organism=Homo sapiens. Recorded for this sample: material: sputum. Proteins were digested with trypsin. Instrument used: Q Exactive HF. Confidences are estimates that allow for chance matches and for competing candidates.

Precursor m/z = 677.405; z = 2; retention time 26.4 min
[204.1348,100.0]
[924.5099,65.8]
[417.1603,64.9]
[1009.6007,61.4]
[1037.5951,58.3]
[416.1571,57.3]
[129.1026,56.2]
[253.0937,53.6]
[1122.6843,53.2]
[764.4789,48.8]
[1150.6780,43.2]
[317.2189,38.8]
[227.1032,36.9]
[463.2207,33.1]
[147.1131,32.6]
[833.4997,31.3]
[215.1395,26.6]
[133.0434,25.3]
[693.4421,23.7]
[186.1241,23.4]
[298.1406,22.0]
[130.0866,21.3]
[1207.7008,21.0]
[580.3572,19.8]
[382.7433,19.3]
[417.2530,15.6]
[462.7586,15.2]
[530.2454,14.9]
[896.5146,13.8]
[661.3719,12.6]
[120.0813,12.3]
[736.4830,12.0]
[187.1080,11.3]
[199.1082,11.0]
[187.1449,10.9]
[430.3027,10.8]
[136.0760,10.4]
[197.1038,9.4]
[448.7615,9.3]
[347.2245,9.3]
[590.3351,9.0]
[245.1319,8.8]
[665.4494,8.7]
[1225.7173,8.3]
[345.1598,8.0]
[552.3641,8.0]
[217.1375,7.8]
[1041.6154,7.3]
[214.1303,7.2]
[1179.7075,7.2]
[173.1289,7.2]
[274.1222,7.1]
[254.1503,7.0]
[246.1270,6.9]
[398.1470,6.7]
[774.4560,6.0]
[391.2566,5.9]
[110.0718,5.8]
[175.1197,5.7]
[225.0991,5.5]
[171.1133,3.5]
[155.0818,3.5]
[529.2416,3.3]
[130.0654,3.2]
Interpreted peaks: 129.1026 y1-H2O | 130.0866 y1-NH3 | 133.0434 imm. C(cam) | 147.1131 y1 | 155.0818 internal GP | 171.1133 internal LG | 186.1241 y2-H2O | 187.1080 y2-NH3 | 197.1038 b2-NH3 | 204.1348 y2 | 214.1303 b2 | 246.1270 internal C[Carbamidomethyl]L-CO | 254.1503 internal VGP | 274.1222 internal C[Carbamidomethyl]L | 317.2189 y3 | 345.1598 internal LAC[Carbamidomethyl] | 347.2245 b7 2+ | 382.7433 b8 2+ | 430.3027 y4 | 462.7586 b9 2+ | 552.3641 a6 | 580.3572 b6 | 590.3351 y5 | 661.3719 y6 | 665.4494 a7 | 693.4421 b7 | 736.4830 a8 | 764.4789 b8 | 774.4560 y7 | 896.5146 a9 | 924.5099 b9 | 1009.6007 a10 | 1037.5951 b10 | 1041.6154 y10 | 1122.6843 a11 | 1150.6780 b11 | 1179.7075 a12 | 1207.7008 b12
ID: GRVGPLLAC[Carbamidomethyl]LLGK
Probability: 0.99
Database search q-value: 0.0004
Taxon: Homo sapiens
Residues whose order the peaks leave open: G1-R2, G4-L6